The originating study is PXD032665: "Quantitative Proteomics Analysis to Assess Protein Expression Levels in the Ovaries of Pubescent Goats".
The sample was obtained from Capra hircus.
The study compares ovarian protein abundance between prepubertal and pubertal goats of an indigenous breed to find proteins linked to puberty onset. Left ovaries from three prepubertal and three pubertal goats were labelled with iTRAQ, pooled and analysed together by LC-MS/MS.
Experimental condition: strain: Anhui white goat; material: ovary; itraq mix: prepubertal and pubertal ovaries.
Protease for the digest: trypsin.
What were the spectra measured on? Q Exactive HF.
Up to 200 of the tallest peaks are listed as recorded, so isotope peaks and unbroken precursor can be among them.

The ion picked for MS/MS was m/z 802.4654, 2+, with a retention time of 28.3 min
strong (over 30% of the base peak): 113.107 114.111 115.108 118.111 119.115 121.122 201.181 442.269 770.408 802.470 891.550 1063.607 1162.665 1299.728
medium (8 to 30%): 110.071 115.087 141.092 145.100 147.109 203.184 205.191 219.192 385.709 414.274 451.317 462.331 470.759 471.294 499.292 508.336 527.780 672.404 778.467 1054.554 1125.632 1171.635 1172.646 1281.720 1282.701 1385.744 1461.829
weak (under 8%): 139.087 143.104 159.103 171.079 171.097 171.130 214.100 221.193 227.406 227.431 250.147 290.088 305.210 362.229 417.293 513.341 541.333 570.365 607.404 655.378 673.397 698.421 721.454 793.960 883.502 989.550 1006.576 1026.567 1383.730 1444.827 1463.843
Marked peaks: 451.317 = y1 | 721.454 = y4 | 1006.576 = y6 | 1063.607 = y7 | 1162.665 = y8 | 442.269 = b1 | 541.333 = b2 | 770.408 = b4 | 385.709 = b4²⁺ | 883.502 = b5 | 470.759 = b6²⁺ | 1054.554 = b7 | 527.780 = b7²⁺ | 989.550 = y6-NH3 | 414.274 = a1 | 513.341 = a2 | 570.365 = a3 | 793.960 = prec-NH3²⁺ | 802.470 = prec²⁺ | 110.071 = Imm-H | 305.210 = cleaved tag | 113.107 = reporter | 114.111 = reporter | 115.108 = reporter | 118.111 = reporter | 119.115 = reporter | 121.122 = reporter
Peptide: [iTRAQ8plex]-HVGD[Carbamidomethyl]LGNVK[iTRAQ8plex], 70%